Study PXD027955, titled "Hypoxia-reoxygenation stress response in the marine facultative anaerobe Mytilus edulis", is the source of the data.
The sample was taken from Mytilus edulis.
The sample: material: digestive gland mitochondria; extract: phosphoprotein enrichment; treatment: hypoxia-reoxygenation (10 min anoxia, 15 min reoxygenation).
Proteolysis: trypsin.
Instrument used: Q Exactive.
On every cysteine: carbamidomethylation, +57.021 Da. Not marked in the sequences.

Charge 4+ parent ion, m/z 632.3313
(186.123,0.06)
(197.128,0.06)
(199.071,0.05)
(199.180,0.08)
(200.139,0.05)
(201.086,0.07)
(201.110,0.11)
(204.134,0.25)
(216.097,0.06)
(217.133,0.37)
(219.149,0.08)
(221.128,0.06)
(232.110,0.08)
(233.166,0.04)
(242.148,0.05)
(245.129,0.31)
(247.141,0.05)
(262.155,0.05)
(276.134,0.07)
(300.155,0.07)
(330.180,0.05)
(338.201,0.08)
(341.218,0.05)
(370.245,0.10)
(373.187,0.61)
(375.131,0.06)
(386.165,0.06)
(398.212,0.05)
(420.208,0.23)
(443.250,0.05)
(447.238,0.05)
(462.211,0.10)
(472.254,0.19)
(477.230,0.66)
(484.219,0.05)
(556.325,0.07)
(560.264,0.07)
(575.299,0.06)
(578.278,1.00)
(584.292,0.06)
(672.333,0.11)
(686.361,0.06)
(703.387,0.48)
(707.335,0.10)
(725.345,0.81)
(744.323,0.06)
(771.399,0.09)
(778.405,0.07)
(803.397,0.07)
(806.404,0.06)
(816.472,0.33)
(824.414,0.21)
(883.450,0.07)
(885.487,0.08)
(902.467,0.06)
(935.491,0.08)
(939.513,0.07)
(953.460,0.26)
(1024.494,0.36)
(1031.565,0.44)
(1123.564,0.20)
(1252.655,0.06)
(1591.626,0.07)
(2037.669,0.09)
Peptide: KIQWFLSQPFQVAEVFTGSEGK, very strong, 99%
Modified residues: none
Elemental formula: C119H176N28O33
Theoretical neutral mass: 2525.2955 Da
Explained intensity: 81%
Backbone bonds with an ion: 14 of 21
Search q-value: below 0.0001
Order not shown by the fragments: K1-Q3, S7-Q8, P9-Q11, S19-E20, G21-K22
Identified fragments:
204.134	y2+
420.208	y4+
477.230	y5+
578.278	y6+
725.345	y7+
824.414	y8+
953.460	y9+
1024.494	y10+
1123.564	y11+
370.245	b3+
556.325	b4+
703.387	b5+
816.472	b6+
1031.565	b8+
186.123	y2-H2O+
560.264	y6-H2O+
707.335	y7-H2O+
806.404	y8-H2O+
803.397	y15-H2O++
686.361	b5-NH3+
443.250	b7-H2O++
201.086	int AE
216.097	int SQ
217.133	int PF-CO
219.149	int VF-CO
242.148	int IQ
245.129	int PF
247.141	int VF
276.134	int FQ
300.155	int VAE
373.187	int QPF
447.238	int WFL
462.211	int QWF
472.254	int PFQV
575.299	int IQWF
672.333	int PFQVAE